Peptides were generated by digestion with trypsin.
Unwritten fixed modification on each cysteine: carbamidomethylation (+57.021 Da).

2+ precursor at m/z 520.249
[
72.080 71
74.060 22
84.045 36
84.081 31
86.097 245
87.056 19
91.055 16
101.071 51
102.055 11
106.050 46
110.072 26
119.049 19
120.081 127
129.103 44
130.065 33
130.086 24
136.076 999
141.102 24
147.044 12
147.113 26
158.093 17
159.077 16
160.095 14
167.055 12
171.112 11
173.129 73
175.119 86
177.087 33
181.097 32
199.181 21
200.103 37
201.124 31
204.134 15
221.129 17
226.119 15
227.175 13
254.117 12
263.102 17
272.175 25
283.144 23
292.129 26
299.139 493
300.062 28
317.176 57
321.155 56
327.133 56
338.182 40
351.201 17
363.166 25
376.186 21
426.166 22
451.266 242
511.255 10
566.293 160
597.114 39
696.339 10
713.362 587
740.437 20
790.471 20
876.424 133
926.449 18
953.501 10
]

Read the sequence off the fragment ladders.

A precursor at m/z 520.249 with charge 2+ means a neutral mass of 1038.483 Da.

In the y series, reading runs from the C-terminus and begins at water plus a proton (19.018):
y1 175.119: +156.101 = R
y2 338.182: +163.063 = Y
y3 451.266: +113.084 = L/I
y4 566.293: +115.027 = D
y5 713.362: +147.069 = F
y6 876.424: +163.062 = Y
End of the y ladder to MH+: 163.07 = Y

Matched peptide: YYFDIYR. Calculated mass: 1038.481 Da. The mass differences alone cannot distinguish L from I.

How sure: high, 99%
What each peak is:
* 86.097 = imm L/I
* 120.081 = imm F
* 136.076 = imm Y
* 158.093 = y1-NH3+
* 175.119 = y1+
* 263.102 = int. FD
* 299.139 = a2+
* 321.155 = y2-NH3+
* 327.133 = b2+
* 338.182 = y2+
* 376.186 = int. FDI
* 426.166 = int. YFD
* 451.266 = y3+
* 566.293 = y4+
* 696.339 = y5-NH3+
* 713.362 = y5+
* 876.424 = y6+